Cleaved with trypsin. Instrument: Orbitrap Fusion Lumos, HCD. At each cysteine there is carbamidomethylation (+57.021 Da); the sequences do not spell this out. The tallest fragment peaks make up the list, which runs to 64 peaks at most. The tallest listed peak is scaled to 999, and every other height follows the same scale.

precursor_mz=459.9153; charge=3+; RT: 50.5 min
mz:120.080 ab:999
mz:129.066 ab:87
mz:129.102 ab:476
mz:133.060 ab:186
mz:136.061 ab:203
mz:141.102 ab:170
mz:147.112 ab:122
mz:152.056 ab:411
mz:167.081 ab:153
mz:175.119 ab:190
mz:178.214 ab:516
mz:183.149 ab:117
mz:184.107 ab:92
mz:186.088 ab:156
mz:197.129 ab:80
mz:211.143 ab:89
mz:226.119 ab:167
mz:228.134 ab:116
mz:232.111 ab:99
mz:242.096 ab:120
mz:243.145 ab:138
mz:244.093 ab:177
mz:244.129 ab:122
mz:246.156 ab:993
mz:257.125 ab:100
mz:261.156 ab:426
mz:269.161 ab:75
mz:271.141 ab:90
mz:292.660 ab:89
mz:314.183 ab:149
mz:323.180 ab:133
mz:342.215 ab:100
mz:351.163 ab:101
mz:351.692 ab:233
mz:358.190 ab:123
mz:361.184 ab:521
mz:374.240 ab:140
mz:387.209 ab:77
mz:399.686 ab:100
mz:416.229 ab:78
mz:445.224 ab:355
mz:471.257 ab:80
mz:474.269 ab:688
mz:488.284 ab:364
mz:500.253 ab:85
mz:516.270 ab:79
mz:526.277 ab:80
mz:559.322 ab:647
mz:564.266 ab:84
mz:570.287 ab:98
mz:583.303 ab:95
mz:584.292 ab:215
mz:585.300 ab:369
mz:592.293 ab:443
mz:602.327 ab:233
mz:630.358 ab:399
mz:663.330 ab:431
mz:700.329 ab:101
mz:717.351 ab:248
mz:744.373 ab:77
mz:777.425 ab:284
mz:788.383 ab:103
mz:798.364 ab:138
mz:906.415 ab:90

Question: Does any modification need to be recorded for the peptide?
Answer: Yes, the peptide carries a diglycine remnant of ubiquitin on K4.

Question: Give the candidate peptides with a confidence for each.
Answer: QMVK[+114.0429]FAANINK - 99%

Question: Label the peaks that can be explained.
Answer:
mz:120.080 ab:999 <immonium F>
mz:129.066 ab:87 <?>
mz:129.102 ab:476 <y1-18>
mz:133.060 ab:186 <?>
mz:136.061 ab:203 <?>
mz:141.102 ab:170 <?>
mz:147.112 ab:122 <y1>
mz:152.056 ab:411 <?>
mz:167.081 ab:153 <?>
mz:175.119 ab:190 <?>
mz:178.214 ab:516 <?>
mz:183.149 ab:117 <?>
mz:184.107 ab:92 <?>
mz:186.088 ab:156 <?>
mz:197.129 ab:80 <?>
mz:211.143 ab:89 <?>
mz:226.119 ab:167 <?>
mz:228.134 ab:116 <?>
mz:232.111 ab:99 <a2>
mz:242.096 ab:120 <b2-18>
mz:243.145 ab:138 <y2-18>
mz:244.093 ab:177 <?>
mz:244.129 ab:122 <y2-17>
mz:246.156 ab:993 <?>
mz:257.125 ab:100 <int. AAN>
mz:261.156 ab:426 <y2>
mz:269.161 ab:75 <?>
mz:271.141 ab:90 <?>
mz:292.660 ab:89 <?>
mz:314.183 ab:149 <?>
mz:323.180 ab:133 <?>
mz:342.215 ab:100 <?>
mz:351.163 ab:101 <?>
mz:351.692 ab:233 <?>
mz:358.190 ab:123 <?>
mz:361.184 ab:521 <?>
mz:374.240 ab:140 <y3>
mz:387.209 ab:77 <?>
mz:399.686 ab:100 <?>
mz:416.229 ab:78 <?>
mz:445.224 ab:355 <?>
mz:471.257 ab:80 <y4-17>
mz:474.269 ab:688 <?>
mz:488.284 ab:364 <y4>
mz:500.253 ab:85 <?>
mz:516.270 ab:79 <?>
mz:526.277 ab:80 <?>
mz:559.322 ab:647 <y5>
mz:564.266 ab:84 <?>
mz:570.287 ab:98 <?>
mz:583.303 ab:95 <b4-18>
mz:584.292 ab:215 <b4-17>
mz:585.300 ab:369 <?>
mz:592.293 ab:443 <?>
mz:602.327 ab:233 <?>
mz:630.358 ab:399 <y6>
mz:663.330 ab:431 <?>
mz:700.329 ab:101 <?>
mz:717.351 ab:248 <?>
mz:744.373 ab:77 <?>
mz:777.425 ab:284 <y7>
mz:788.383 ab:103 <?>
mz:798.364 ab:138 <?>
mz:906.415 ab:90 <?>

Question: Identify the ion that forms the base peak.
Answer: m/z 120.080 is immonium F: the immonium ion of phenylalanine.